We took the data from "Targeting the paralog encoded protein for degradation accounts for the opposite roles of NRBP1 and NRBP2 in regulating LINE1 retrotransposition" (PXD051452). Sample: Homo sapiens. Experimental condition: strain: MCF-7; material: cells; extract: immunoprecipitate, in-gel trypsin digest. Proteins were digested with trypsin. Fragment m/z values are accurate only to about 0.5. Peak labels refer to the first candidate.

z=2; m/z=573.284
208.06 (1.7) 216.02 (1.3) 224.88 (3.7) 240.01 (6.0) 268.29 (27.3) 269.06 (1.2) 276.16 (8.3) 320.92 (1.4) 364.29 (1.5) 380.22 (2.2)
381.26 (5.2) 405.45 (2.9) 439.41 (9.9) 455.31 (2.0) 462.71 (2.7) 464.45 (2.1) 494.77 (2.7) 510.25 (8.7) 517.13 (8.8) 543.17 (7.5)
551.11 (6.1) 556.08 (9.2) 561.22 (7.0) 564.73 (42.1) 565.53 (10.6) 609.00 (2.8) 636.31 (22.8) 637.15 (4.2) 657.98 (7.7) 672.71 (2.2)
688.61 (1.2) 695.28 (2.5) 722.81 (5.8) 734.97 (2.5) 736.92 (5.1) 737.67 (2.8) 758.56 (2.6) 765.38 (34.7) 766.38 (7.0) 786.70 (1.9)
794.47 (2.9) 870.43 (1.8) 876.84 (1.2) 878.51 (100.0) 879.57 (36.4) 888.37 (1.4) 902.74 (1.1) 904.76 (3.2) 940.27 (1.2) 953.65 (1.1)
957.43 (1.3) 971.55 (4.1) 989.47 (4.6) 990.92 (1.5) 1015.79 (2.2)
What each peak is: 268.29 is b2, 276.16 is y2, 381.26 is b3, 405.45 is y3, 510.25 is b4, 564.73 is parent-H2O(2+), 636.31 is y5, 637.15 is y5 13C, 765.38 is y6, 766.38 is y6 13C, 870.43 is b7, 878.51 is y7, 879.57 is y7 13C, 971.55 is b8, 989.47 is y8-NH3
Best candidate: [+26.0157]-LQLEAC[+57.0215]ETR, probability 80%
Observed mass: 1144.553 Da